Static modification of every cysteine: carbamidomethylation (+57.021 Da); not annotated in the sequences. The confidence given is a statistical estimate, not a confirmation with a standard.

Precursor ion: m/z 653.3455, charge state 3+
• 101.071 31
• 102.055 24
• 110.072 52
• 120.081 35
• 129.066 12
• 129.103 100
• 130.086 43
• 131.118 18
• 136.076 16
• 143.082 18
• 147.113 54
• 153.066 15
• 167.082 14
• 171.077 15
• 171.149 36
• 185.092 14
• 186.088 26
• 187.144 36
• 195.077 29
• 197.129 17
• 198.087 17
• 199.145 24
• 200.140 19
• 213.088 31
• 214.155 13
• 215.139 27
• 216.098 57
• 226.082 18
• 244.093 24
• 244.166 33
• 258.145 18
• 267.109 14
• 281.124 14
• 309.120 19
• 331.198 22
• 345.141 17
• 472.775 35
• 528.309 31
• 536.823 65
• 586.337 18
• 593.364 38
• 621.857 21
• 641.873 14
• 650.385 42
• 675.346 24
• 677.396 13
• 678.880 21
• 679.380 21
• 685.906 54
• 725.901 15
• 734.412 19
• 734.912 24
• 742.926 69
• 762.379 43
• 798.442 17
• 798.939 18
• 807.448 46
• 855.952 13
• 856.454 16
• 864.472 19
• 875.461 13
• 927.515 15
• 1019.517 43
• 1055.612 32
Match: [Acetyl]-STNENANLPAARLNRFK
Confidence: confident, 99%
Mods: acetylation on the N-terminus
Formula: C83H136N28O27
Theoretical neutral mass: 1957.0130 Da
Precursor error: +0.9 ppm
Share of listed intensity explained: 47%
Backbone bonds with an ion: 8 of 16
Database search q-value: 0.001
Protein: Importin subunit alpha-1 (Kpna2, P52293)
Protein's organism: Mus musculus
Peak identities:
ion	m/z
y1	147.11
y9^2	536.82
y10^2	593.36
y11^2	650.39
y12^2	685.91
y13^2	742.93
y14^2	807.45
y15^2	864.47
b3	345.14
y1-18	129.10
y1-17	130.09
y9-17	1055.61
y9-17^2	528.31
y11-17^2	641.87
y12-17^2	677.40
y13-17^2	734.41
y14-18^2	798.44
y14-17^2	798.94
y15-17^2	855.95
b2-18	213.09
a1	102.06
imm. F	120.08
y13-17^2 iso1	734.91
y15-17^2 iso1	856.45

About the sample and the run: Material from Mus musculus was analysed. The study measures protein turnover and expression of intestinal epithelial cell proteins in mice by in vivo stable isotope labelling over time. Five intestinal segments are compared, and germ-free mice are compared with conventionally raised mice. Sample details: fraction: SAX fraction pH 11. Protease used: trypsin. Fragmentation method: HCD.